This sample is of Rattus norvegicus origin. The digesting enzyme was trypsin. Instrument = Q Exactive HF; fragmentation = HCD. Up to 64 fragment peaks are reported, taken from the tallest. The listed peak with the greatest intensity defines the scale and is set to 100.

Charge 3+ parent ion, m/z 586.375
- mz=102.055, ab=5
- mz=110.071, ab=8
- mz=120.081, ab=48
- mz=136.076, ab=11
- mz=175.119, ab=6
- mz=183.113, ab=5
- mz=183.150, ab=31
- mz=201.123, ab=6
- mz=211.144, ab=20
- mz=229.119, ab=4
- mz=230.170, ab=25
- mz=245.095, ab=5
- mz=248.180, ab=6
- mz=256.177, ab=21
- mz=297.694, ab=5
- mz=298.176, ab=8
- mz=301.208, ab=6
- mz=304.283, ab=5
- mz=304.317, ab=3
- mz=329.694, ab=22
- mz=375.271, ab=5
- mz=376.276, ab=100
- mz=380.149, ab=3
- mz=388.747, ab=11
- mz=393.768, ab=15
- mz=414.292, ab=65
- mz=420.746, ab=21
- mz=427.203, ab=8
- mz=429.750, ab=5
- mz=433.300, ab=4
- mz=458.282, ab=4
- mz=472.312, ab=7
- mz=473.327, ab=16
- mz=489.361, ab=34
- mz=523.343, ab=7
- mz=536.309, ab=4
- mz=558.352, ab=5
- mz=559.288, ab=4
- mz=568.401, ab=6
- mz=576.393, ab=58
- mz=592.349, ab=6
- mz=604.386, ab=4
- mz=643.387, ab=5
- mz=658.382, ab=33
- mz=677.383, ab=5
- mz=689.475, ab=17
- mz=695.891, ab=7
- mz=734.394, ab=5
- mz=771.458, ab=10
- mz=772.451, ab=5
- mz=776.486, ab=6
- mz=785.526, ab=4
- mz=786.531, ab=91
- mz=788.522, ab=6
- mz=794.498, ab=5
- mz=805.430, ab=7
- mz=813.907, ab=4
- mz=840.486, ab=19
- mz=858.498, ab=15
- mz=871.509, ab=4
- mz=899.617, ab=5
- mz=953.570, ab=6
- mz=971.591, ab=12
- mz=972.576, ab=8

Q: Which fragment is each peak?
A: 376.28 y1; 786.53 y5; 414.29 b2; 576.39 y3; 489.36 y2; 658.38 b4; 183.15 int(IP-CO); 230.17 tag ion; 211.14 int(IP); 840.49 b6-H2O; 689.48 y4; 858.50 b6; 393.77 y5++; 771.46 b5; 298.18 int(SLP); 201.12 int(LS); 301.21 b1; 953.57 b7-H2O; 899.62 y6; 245.10 int(PM[Oxidation]); 183.11 int(LS-H2O); 794.50 b6-CH4SO

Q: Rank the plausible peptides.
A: [TMT6plex]-AIPM[Oxidation]LSLPLSLK[TMT6plex], 0.99